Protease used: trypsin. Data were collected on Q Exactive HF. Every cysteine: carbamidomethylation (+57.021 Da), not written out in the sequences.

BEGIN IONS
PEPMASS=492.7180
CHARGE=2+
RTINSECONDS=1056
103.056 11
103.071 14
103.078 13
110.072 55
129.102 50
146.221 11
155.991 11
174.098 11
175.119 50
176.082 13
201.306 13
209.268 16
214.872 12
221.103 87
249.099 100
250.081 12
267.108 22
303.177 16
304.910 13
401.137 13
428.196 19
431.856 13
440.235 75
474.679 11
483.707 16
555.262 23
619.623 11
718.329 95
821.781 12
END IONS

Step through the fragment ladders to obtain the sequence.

The precursor appears at m/z 492.7180 with charge 2+; its neutral mass is 983.421 Da.

y ladder (C-terminus first), start = water + proton (19.018):
y1 175.119: +156.101 = R
y2 303.177: +128.058 = Q
y3 440.235: +137.058 = H
y4 555.262: +115.027 = D
y5 718.329: +163.067 = Y
MH+ minus the last y ion: 266.10 = a gap that fits E + H (order open)

What the steps support is <gap 266.10>YDHQR; they leave the rest open.

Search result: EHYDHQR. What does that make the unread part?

- EH: calculated 266.102, observed 266.10
The whole peptide comes to 983.421 Da, against 983.421 measured.

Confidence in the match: 0.99
Identified fragments: {"175.119": "y1", "303.177": "y2", "440.235": "y3", "555.262": "y4", "718.329": "y5", "428.196": "y6^2", "267.108": "b2", "249.099": "b2-H2O", "483.707": "precursor-H2O^2", "110.072": "immonium H"}